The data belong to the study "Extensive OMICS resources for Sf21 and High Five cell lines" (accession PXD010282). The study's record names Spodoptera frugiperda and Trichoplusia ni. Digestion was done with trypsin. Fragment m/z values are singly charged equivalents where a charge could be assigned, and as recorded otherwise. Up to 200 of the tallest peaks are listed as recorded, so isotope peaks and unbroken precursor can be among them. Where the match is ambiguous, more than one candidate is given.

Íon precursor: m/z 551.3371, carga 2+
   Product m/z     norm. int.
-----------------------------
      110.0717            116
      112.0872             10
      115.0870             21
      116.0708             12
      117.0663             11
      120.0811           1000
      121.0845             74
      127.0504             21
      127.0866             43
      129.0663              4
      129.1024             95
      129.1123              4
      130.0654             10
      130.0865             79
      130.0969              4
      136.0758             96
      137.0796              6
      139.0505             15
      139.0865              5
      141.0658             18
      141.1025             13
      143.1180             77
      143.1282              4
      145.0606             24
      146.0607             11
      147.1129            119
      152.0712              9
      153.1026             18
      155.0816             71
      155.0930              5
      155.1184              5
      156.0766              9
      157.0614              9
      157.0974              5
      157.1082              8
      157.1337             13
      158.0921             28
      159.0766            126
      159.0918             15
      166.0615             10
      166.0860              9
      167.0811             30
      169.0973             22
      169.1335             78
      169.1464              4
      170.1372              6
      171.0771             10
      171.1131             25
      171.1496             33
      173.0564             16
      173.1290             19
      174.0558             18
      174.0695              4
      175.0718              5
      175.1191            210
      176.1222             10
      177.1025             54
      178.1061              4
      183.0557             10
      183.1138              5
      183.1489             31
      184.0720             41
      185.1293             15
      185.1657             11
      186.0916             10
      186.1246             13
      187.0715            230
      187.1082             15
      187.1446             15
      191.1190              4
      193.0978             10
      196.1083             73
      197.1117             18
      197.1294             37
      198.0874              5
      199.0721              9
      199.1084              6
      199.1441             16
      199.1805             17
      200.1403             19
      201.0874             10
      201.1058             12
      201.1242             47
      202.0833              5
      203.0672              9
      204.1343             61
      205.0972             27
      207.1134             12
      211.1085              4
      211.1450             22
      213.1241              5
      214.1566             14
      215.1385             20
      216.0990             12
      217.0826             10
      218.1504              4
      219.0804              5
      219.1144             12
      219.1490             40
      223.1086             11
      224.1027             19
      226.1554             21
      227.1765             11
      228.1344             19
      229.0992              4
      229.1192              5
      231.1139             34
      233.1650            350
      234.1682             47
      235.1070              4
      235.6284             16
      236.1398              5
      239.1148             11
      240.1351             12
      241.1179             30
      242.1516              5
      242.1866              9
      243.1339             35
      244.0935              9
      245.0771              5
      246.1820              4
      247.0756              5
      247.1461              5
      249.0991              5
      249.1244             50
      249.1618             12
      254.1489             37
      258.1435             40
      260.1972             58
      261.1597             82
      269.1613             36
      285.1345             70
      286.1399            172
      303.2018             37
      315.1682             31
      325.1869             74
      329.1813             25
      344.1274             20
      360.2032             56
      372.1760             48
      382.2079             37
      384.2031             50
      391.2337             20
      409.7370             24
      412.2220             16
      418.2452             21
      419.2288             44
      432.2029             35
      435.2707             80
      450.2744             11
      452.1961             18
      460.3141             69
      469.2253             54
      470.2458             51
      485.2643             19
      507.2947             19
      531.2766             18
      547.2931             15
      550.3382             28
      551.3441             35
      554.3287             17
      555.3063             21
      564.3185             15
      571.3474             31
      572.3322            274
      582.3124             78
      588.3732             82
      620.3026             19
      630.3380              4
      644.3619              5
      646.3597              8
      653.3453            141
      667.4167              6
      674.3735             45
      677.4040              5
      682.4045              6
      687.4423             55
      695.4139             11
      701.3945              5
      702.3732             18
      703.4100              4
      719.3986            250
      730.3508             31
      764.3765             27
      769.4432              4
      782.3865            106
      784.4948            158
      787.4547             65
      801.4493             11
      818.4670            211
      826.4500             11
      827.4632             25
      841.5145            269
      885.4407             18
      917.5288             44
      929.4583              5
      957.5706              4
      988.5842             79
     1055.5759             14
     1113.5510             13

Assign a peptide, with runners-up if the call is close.
IFGPVQSILK, secure

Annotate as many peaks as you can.
| m/z | ion |
|---|---|
| 120.0811 | imm. F |
| 233.1650 | a(2) |
| 841.5145 | y(8) |
| 784.4948 | y(7) |
| 147.1129 | y(1) |
| 129.1024 | y(1)-H2O |
| 588.3732 | y(5) |
| 261.1597 | b(2) |
| 130.0865 | y(1)-NH3 |
| 988.5842 | y(9) |
| 121.0845 | imm. F iso1 |
| 325.1869 | int. PVQ |
| 460.3141 | y(4) |
| 260.1972 | y(2) |
| 687.4423 | y(6) |
| 234.1682 | a(2) iso1 |
| 382.2079 | int. GPVQ |
| 254.1489 | int. GPV |
| 571.3474 | y(5)-NH3 |
| 315.1682 | int. VQS |
| 329.1813 | int. QSI |
| 412.2220 | int. PVQS |
| 242.1866 | y(2)-H2O |